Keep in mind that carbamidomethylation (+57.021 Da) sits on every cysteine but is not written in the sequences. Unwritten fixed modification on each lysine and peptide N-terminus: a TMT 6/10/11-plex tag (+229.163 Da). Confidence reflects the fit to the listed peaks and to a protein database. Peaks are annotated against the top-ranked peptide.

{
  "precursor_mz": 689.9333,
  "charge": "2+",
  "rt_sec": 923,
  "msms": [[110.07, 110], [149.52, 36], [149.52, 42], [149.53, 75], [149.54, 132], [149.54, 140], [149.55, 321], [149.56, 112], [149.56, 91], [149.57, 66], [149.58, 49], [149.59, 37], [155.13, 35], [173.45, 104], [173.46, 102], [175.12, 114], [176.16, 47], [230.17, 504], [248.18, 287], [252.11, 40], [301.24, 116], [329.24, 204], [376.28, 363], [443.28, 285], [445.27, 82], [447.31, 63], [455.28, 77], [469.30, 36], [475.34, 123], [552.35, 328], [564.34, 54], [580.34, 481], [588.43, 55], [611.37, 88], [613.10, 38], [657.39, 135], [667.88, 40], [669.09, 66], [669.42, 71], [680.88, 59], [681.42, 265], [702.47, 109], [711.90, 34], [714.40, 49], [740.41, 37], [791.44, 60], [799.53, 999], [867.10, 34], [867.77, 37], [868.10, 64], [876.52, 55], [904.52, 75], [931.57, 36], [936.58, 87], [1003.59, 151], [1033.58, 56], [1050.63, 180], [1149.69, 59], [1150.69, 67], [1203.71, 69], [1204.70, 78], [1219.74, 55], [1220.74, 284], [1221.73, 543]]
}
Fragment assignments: 376.28 is y1 +K | 475.34 is y2 +V | 588.43 is y3 +I | 702.47 is y4 +N | 799.53 is y5 +P | 936.58 is y6 +H | 1050.63 is y7 +N | 329.24 is b1 +V | 443.28 is b2 +N | 580.34 is b3 +H | 791.44 is b5 +PN | 904.52 is b6 +I | 1003.59 is b7 +V | 301.24 is a1 | 552.35 is a3 | 876.52 is a6 | 681.42 is precursor-NH3++ | 252.11 is int NH | 110.07 is imm. H | 230.17 is cleaved tag
ID: VNHPNIVK [very high, 99%]
Modifications: only the fixed ones
Calculated monoisotopic mass: 1377.8498 Da
Precursor error: +1.6 ppm
Bond coverage: 7 of 7
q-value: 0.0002

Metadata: The sample material stems from Homo sapiens. Recorded for this sample: material: sperm from semen; clinical group: normal. Protein digestion was performed with trypsin. The instrument was Orbitrap Fusion, and the fragmentation method was HCD.